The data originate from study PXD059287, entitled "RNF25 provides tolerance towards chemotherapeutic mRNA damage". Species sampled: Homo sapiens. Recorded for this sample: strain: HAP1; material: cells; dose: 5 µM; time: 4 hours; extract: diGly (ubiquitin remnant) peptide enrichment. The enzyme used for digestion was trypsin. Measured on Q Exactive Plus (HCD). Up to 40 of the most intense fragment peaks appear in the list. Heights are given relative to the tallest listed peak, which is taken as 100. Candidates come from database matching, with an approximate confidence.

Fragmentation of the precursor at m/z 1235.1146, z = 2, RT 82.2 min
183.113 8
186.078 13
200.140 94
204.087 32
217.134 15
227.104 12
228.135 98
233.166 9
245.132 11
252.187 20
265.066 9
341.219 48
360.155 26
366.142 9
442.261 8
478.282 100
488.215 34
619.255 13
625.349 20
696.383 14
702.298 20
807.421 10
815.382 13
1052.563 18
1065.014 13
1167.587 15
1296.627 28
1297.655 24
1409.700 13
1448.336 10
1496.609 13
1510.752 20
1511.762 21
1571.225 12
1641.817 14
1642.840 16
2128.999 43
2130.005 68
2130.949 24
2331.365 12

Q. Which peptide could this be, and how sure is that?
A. NLIPFDQMTIEDLNEAFPETK(+4)
Match confidence: 0.99

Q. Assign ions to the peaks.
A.
| m/z | ion |
|---|---|
| 200.140 | a2 |
| 227.104 | int(PE) |
| 228.135 | b2 |
| 252.187 | y2 |
| 341.219 | b3 |
| 360.155 | int(PFD) |
| 478.282 | y4 |
| 488.215 | int(PFDQ) |
| 619.255 | int(PFDQM) |
| 625.349 | y5 |
| 696.383 | y6 |
| 807.421 | y7-18 |
| 1052.563 | y9 |
| 1065.014 | y18^2 |
| 1167.587 | y10 |
| 1296.627 | y11 |
| 1409.700 | y12 |
| 1510.752 | y13 |
| 1511.762 | y13 13C |
| 1641.817 | y14 |
| 2128.999 | y18 |
| 2130.005 | y18 13C |